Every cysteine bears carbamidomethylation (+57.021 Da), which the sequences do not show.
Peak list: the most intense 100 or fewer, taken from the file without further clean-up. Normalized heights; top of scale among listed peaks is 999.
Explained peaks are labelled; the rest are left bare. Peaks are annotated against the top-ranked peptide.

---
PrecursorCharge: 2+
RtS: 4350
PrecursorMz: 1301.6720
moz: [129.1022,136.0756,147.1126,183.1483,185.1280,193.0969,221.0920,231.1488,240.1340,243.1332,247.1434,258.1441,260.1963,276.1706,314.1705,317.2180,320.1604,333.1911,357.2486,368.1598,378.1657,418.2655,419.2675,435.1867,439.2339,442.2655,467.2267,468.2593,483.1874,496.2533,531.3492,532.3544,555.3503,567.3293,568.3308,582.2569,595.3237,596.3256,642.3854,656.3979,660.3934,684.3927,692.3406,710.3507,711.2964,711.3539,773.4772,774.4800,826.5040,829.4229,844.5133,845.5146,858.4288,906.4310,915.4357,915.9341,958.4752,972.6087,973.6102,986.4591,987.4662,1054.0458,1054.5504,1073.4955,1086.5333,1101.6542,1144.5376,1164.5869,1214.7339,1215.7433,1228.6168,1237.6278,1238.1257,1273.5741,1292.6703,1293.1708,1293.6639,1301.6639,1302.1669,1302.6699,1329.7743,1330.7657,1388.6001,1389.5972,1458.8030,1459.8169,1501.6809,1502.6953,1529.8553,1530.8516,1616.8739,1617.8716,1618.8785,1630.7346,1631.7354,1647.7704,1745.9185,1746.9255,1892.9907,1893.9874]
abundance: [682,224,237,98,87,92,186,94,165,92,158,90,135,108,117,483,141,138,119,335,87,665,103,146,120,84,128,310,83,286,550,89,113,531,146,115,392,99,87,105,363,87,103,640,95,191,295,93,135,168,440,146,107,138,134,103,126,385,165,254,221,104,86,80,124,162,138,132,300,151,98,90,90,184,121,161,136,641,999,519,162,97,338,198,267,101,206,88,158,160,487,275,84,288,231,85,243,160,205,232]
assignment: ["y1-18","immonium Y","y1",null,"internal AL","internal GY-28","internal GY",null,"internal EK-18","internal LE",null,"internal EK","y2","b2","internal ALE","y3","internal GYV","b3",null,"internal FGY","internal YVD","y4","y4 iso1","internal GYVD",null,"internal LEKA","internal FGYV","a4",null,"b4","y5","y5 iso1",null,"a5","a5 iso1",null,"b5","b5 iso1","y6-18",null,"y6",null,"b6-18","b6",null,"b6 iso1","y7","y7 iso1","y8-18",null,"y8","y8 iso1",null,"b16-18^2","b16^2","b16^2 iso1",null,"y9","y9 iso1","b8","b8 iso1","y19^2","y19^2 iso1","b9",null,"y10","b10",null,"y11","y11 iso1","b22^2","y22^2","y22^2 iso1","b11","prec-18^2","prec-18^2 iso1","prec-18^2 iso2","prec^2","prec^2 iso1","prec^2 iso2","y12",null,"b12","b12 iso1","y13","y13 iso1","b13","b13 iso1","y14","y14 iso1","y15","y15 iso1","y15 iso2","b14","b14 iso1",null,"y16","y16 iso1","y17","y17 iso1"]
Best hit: KFGYVDFESAEDLEKALELTGLK
Match confidence: very strong
Mods: none
Monoisotopic mass: 2601.3214 Da
Bond coverage: 22 of 22
Source protein: Nucleolin (NCL, P19338)
Residues: 348-370
Protein's organism: Homo sapiens
Precursor neutral mass: 2601.329 Da

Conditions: This sample is of Homo sapiens origin. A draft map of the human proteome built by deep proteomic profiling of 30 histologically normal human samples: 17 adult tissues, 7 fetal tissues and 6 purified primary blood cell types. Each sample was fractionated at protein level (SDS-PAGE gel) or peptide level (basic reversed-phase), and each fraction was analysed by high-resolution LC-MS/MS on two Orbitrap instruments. Sample details: clinical group: histologically normal; time: fetal; material: ovary; extract: basic reversed-phase peptide fractionation; method: basic reversed-phase fractionation, LTQ Orbitrap Elite; fraction: 13. Digestion: trypsin. Fragmentation by HCD.